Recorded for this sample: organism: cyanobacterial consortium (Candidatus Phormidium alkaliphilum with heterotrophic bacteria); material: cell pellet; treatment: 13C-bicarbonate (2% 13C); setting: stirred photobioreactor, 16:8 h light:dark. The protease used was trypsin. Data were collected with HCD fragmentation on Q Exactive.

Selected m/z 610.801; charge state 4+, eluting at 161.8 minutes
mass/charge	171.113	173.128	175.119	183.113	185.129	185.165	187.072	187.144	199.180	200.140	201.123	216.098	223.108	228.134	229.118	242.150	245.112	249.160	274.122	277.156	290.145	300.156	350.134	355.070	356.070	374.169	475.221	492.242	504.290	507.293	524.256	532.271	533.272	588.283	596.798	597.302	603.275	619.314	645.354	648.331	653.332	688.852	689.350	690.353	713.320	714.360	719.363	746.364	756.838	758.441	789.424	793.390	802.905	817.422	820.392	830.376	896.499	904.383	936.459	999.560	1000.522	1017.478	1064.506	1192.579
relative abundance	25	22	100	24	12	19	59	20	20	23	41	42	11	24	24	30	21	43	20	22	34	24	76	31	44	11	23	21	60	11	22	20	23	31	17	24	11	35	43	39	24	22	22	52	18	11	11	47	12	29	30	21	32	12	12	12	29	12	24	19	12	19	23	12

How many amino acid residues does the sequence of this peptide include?
It contains 22 residues.

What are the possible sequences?
GEYLSASQLDALQQM(+15.99)VADSNKR
How sure: 99%

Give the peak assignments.
175.119 is y1, 187.072 is b2, 300.156 is LDA internal, 350.134 is b3, 374.169 is SASQ internal, 504.290 is y4, 524.256 is y9-NH3^2+, 588.283 is y10-NH3^2+, 596.798 is y10^2+, 597.302 is y10^2+ M+1, 603.275 is b6-H2O, 619.314 is y5, 653.332 is y11^2+, 688.852 is y12^2+, 689.350 is y12^2+ M+1, 690.353 is y6, 746.364 is y13^2+, 789.424 is y7, 802.905 is y14^2+, 936.459 is y8, 1000.522 is y9-CH4SO, 1192.579 is y10

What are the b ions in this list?
b2 and b3.